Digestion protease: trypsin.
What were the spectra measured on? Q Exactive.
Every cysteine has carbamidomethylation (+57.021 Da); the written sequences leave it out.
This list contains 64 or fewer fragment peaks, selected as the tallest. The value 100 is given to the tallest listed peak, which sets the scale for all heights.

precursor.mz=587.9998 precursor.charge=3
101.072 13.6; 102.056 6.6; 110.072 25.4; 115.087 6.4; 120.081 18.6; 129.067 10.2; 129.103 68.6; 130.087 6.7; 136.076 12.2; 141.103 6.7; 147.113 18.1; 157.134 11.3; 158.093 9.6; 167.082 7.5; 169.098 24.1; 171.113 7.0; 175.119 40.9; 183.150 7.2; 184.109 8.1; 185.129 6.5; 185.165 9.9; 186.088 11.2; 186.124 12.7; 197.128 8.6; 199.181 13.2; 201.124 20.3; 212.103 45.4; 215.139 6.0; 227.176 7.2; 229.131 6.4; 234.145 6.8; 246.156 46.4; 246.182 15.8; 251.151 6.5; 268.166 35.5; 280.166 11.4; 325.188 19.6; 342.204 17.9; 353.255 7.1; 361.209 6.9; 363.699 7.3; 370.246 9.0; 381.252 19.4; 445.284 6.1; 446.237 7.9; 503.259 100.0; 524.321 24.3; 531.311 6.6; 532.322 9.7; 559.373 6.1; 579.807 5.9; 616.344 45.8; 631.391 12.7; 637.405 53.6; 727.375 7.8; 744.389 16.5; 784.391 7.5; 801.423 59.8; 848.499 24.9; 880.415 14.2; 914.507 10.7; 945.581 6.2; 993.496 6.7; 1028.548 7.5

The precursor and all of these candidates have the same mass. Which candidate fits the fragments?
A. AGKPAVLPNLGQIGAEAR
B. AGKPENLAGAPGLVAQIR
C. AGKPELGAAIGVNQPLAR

A: AGKPAVLPNLGQIGAEAR.

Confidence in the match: 90%
Fragment ions: y1 = 175.119 | y2 = 246.156 | y4 = 446.237 | y5 = 503.259 | y6 = 616.344 | y8 = 801.423 | y9 = 914.507 | y10 = 1028.548 | b2 = 129.067 | b6 = 524.321 | b7 = 637.405 | b9 = 848.499 | y1-NH3 = 158.093 | y2-NH3 = 229.131 | y7-NH3 = 727.375 | y7-H2O²⁺ = 363.699 | y8-NH3 = 784.391 | b3-H2O²⁺ = 120.081 | b4-NH3²⁺ = 169.098 | a2 = 101.072 | int. AV = 171.113 | int. PN-CO = 184.109 | int. GQ = 186.088 | int. GK = 186.124 | int. PN = 212.103 | int. PAV = 268.166 | int. LPN = 325.188 | int. PAVL = 381.252 | E immonium = 102.056